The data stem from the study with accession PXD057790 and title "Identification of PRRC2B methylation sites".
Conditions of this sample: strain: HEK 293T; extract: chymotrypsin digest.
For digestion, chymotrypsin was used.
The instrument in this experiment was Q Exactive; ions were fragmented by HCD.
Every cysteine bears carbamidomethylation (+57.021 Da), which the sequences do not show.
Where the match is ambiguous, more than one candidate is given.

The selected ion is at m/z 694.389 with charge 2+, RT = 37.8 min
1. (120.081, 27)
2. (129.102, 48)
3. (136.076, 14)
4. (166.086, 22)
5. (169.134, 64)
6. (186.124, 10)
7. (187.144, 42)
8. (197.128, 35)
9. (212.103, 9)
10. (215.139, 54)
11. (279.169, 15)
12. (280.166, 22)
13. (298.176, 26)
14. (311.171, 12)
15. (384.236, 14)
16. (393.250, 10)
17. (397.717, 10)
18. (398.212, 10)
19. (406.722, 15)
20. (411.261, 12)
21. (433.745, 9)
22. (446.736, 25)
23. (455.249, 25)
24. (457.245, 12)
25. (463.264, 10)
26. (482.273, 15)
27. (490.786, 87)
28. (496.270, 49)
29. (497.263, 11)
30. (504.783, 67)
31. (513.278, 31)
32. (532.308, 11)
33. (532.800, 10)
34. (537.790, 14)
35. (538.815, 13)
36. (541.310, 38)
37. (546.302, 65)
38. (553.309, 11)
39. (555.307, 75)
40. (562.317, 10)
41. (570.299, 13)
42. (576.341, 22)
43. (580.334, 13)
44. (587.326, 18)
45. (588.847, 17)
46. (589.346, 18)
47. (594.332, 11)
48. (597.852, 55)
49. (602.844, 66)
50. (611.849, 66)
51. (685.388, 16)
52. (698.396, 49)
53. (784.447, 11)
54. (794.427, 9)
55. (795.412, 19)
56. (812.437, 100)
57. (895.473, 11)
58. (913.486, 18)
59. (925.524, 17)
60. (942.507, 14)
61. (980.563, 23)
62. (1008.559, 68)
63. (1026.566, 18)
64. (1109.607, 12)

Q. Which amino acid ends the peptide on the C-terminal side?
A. Phenylalanine, F.

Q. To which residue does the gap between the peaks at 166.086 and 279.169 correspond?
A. The residue matching the gap of 113.083 is leucine or isoleucine (L/I), residue mass 113.084.

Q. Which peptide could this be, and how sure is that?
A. {"RQVEGKNPVTIF": "near certain"}

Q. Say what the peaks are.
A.
| m/z | ion |
|---|---|
| 166.086 | y1 |
| 279.169 | y2 |
| 576.341 | y5 |
| 384.236 | b3 |
| 513.278 | b4 |
| 570.299 | b5 |
| 698.396 | b6 |
| 812.437 | b7 |
| 406.722 | b7 2+ |
| 455.249 | b8 2+ |
| 1008.559 | b9 |
| 504.783 | b9 2+ |
| 1109.607 | b10 |
| 555.307 | b10 2+ |
| 611.849 | b11 2+ |
| 794.427 | b7-H2O |
| 795.412 | b7-NH3 |
| 397.717 | b7-H2O 2+ |
| 398.212 | b7-NH3 2+ |
| 446.736 | b8-NH3 2+ |
| 496.270 | b9-NH3 2+ |
| 546.302 | b10-H2O 2+ |
| 602.844 | b11-H2O 2+ |
| 784.447 | a7 |
| 980.563 | a9 |
| 685.388 | prec-H2O 2+ |
| 169.134 | int PV-CO |
| 186.124 | int GK |
| 187.144 | int TI-CO |
| 197.128 | int PV |
| 212.103 | int NP |
| 215.139 | int TI |
| 280.166 | int PVT-H2O |
| 298.176 | int PVT |
| 311.171 | int NPV |
| 411.261 | int PVTI |
| 120.081 | imm. F |

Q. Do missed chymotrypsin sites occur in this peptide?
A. No missed sites.